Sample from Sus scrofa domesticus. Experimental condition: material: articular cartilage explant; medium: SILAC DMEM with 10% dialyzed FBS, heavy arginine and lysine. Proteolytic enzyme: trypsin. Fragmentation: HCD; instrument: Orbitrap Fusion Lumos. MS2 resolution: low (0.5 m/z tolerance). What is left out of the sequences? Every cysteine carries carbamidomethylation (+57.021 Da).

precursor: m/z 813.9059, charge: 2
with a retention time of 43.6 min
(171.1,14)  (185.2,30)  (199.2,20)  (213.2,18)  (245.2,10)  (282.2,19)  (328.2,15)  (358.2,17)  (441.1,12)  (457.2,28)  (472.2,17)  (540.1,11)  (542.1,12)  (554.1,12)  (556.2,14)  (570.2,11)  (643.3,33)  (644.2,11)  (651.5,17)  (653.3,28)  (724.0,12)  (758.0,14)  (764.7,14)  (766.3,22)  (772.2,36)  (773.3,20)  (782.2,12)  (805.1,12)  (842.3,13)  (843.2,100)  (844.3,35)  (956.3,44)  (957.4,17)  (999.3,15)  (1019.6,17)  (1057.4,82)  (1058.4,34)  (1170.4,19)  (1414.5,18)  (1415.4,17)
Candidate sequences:
- IVDELTIAESNCPR(+10.01): firm
PTMs: a heavy SILAC label on R14 | Formula: C61[13C]6H113N15[15N]4O25S | Monoisotopic mass: 1625.7958 Da | Error: +0.9 ppm | Backbone bonds with an ion: 10 of 13 | Residues whose order the peaks leave open: I1-V2, N11-C12, P13-R14
Peak identities: y1 or a2 185.2, b2 213.2, y2 282.2, b3 328.2, b4 457.2, a5 542.1, y4 556.2, b5 570.2, y5 643.3, y5 M+1 644.2, b6-H2O 653.3, b7-H2O 766.3, y6 772.2, y6 M+1 773.3, prec-H2O++ 805.1, y7 843.2, y7 M+1 844.3, y8 956.3, y8 M+1 957.4, y9 1057.4, y9 M+1 1058.4, y10 1170.4, y12 1414.5, y12 M+1 1415.4